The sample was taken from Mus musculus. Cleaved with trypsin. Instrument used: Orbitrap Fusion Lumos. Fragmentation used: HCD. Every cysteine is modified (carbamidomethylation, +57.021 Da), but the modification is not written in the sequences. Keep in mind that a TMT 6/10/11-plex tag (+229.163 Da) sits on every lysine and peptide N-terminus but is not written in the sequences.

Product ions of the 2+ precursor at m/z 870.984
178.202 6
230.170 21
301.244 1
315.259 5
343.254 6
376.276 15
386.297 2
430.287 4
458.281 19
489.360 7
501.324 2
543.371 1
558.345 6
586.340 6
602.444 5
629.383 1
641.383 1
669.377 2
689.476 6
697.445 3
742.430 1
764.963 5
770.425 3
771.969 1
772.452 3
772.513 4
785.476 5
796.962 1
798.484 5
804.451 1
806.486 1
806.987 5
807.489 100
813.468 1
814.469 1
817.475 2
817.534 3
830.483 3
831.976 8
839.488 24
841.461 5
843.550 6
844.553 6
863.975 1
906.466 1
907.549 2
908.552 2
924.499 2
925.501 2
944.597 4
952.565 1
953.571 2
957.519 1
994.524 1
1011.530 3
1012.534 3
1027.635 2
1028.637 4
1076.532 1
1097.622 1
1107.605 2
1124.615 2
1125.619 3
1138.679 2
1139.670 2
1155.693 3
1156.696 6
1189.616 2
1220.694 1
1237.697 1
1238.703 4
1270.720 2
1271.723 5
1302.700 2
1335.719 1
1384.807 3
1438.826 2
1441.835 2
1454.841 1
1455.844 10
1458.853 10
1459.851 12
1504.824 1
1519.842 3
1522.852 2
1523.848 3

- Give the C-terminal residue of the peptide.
  It is lysine (K).

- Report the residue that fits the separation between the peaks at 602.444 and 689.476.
  The gap is 87.032, which matches serine (S), residue mass 87.032.

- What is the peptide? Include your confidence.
  LDQM(ox)TAM(ox)SLLK
How sure: secure
Other possibilities: none in contention

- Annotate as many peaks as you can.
  230.170 (cleaved tag) | 458.281 (b2) | 376.276 (y1) | 489.360 (y2) | 558.345 (a3) | 844.553 (y6-64 iso1) | 586.340 (b3) | 843.550 (y6-64) | 343.254 (b1) | 689.476 (y4) | 315.259 (a1) | 841.461 (b6-64) | 602.444 (y3) | 772.513 (y5-64) | 944.597 (y7-64) | 430.287 (a2) | 770.425 (b5-64) | 669.377 (b4-64) | 908.552 (y6 iso1) | 907.549 (y6)

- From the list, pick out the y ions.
  y1, y2, y3, y4 and y6.

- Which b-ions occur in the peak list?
  b1, b2 and b3.